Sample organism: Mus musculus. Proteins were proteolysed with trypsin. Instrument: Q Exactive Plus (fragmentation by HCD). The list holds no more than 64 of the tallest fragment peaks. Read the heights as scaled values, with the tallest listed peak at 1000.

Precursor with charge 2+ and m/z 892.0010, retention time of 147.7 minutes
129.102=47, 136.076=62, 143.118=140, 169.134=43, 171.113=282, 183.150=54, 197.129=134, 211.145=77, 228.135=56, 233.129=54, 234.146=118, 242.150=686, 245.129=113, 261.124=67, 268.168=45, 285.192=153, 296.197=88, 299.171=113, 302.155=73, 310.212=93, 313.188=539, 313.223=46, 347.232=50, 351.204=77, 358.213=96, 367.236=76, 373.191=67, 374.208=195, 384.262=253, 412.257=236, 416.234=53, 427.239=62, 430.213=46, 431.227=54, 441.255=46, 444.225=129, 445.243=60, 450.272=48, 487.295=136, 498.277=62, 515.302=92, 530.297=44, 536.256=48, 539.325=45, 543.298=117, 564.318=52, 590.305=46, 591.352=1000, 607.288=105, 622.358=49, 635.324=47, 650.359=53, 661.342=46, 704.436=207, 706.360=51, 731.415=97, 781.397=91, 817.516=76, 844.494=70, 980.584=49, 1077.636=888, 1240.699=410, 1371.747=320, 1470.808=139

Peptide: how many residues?
16 residues.

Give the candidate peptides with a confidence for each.
#1 GLAAVMYPYLLPFISK, almost certain

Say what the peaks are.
{"y1-H2O": 129.102, "imm Y": 136.076, "a2": 143.118, "b2": 171.113, "internal LP-CO": 183.150, "internal LP": 211.145, "internal YP-CO": 233.129, "y2": 234.146, "b3": 242.150, "internal PF": 245.129, "internal YP": 261.124, "a4": 285.192, "internal AVM": 302.155, "b4": 313.188, "y3": 347.232, "internal LPF": 358.213, "internal AAVM": 373.191, "internal PYL": 374.208, "a5": 384.262, "b5": 412.257, "internal PFIS": 445.243, "internal PYLL": 487.295, "a6": 515.302, "y9 2+": 539.325, "b6": 543.298, "y5": 591.352, "y6": 704.436, "b7": 706.360, "internal PYLLPF": 731.415, "y7": 817.516, "y8": 980.584, "y9": 1077.636, "y10": 1240.699, "y11": 1371.747, "y12": 1470.808}